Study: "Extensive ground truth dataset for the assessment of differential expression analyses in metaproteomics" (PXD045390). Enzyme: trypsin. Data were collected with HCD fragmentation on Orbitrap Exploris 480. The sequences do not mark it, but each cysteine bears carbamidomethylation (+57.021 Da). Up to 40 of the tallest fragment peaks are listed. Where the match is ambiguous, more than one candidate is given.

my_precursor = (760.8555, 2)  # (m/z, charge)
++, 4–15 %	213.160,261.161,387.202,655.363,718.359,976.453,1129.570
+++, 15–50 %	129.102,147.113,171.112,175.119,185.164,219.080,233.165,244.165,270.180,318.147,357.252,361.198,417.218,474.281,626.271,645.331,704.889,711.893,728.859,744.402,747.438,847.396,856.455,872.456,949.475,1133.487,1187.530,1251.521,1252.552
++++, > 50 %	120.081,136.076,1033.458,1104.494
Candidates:
#1 VGIM[Oxidation]AGEEEDIWR, confident, 99%
PTMs: oxidation on M4 | Elemental formula: C65H101N17O23S | Precursor error: -0.8 ppm | Matched intensity: 53% | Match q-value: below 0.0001 | Neutral mass: 1519.696 Da | Order not shown by the fragments: V1-I3, E9-D10
What each peak is: [(129.102, "a2"), (171.112, "int(GI)"), (175.119, "y1"), (219.080, "int(M[Oxidation]A)"), (270.180, "b3"), (318.147, "int(GIM[Oxidation])"), (361.198, "y2"), (417.218, "b4"), (474.281, "y3"), (626.271, "y10(2+)"), (718.359, "y5"), (728.859, "precursor-64(2+)"), (847.396, "y6"), (976.453, "y7"), (1033.458, "y8"), (1104.494, "y9"), (1187.530, "y10-64"), (1251.521, "y10")]